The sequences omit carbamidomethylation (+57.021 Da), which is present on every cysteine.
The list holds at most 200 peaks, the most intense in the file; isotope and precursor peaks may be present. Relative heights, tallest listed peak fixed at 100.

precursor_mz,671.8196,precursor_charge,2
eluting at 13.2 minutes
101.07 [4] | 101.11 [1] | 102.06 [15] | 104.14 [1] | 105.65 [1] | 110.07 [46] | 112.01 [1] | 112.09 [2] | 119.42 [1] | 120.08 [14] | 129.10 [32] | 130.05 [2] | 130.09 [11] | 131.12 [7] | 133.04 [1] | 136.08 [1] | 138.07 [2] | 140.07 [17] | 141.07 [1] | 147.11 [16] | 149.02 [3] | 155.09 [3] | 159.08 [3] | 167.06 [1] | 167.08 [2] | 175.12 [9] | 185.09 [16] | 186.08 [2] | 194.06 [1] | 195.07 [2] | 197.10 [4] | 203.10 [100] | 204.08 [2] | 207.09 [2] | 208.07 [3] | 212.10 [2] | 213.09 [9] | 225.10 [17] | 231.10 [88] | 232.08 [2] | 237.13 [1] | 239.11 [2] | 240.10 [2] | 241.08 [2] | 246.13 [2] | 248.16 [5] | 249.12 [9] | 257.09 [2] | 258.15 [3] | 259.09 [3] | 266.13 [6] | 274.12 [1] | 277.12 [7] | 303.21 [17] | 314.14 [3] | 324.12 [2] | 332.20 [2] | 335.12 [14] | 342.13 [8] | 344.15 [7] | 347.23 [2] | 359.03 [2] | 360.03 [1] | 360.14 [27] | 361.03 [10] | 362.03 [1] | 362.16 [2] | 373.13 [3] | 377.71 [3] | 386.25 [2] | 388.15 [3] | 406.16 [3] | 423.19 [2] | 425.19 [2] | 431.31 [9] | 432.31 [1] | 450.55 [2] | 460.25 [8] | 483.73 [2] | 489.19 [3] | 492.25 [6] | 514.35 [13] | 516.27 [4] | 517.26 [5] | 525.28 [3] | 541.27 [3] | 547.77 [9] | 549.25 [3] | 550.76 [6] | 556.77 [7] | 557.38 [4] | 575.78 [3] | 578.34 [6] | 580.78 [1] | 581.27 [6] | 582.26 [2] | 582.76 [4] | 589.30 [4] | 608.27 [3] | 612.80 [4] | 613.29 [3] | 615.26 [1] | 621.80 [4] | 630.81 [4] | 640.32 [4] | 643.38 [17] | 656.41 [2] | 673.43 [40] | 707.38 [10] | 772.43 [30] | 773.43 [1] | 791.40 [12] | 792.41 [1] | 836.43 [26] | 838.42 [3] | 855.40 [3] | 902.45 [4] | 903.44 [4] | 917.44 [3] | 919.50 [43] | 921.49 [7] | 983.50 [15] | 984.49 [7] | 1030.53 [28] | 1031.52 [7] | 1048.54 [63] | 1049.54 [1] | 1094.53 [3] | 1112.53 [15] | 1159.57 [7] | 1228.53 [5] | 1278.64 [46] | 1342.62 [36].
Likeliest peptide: TEEFEEM[Oxidation]KRK (high)
Monoisotopic mass: 1341.6235 Da | Precursor error: +0.9 ppm | Share of listed intensity explained: 55% | Backbone bonds with an ion: 8 of 9 | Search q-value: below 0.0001 | Precursor neutral mass: 1341.625 Da
Marked peaks: imm(K) at 101.11, imm(E) at 102.06, imm(R-NH3) at 112.09, imm(F) at 120.08, y1-H2O+ at 129.10, y1-NH3+ at 130.09, y1+ at 147.11, a2+ at 203.10, b2-H2O+ at 213.09, b2+ at 231.10, y2+ at 303.21, b3-H2O+ at 342.13, b3+ at 360.14, int EEF-H2O at 388.15, int EEF at 406.16, y3+ at 431.31, y3+ isotope at 432.31, y7-CH4SO++ at 460.25, y7-NH3++ at 483.73, b4-H2O+ at 489.19, y7++ at 492.25, y4-CH4SO+ at 514.35, y8-H2O++ at 547.77, y8++ at 556.77, y4+ at 578.34, y5+ at 707.38, y6-CH4SO+ at 772.43, y6-CH4SO+ isotope at 773.43, y6+ at 836.43, y7-CH4SO+ at 919.50, y7+ at 983.50, y8-CH4SO+ at 1048.54, y8-CH4SO+ isotope at 1049.54, y8-H2O+ at 1094.53, y8+ at 1112.53, precursor+ at 1342.62

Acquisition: Sample origin: Schistosoma mansoni. Sample conditions: material: male posterior third (back end); time: adult, 45 days after mouse infection; sex: male. The enzyme used for digestion was trypsin.